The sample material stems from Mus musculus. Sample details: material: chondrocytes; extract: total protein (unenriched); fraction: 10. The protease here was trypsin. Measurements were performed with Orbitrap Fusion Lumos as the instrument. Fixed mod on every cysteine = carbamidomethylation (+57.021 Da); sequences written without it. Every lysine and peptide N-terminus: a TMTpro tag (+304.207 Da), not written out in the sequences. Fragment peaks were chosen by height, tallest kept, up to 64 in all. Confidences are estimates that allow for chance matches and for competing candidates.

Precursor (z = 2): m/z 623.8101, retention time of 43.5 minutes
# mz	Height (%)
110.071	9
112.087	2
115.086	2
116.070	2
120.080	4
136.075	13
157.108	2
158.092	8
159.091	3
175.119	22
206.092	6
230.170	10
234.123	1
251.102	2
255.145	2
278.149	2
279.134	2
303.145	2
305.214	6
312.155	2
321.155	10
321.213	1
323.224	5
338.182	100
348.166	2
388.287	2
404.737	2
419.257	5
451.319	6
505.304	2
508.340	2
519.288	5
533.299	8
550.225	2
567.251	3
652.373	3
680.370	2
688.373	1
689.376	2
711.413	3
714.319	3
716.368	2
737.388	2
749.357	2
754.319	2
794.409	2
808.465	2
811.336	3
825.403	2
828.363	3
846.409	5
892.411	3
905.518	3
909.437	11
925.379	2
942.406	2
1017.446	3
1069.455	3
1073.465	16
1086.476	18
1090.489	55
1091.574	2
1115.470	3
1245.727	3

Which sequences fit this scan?
1) NNFGGDYR (firm, 99%)

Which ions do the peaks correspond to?
338.18: y2; 175.12: y1; 136.08: immonium Y; 909.44: b6; 321.16: y2-NH3; 533.30: b2; 158.09: y1-NH3; 305.21: cleaved tag; 419.26: b1; 120.08: immonium F; 567.25: y5; 811.34: y7-NH3; 652.37: a3; 892.41: b6-NH3; 828.36: y7; 714.32: y6; 505.30: a2; 680.37: b3; 550.23: y5-NH3; 112.09: immonium R-NH3; 157.11: y1-H2O; 794.41: b5; 737.39: b4

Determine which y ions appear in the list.
y1, y2, y5, y6 and y7.

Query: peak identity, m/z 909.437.
The ion at m/z 909.437 is b6, corresponding to the first 6 residues (NNFGGD), charge 1+.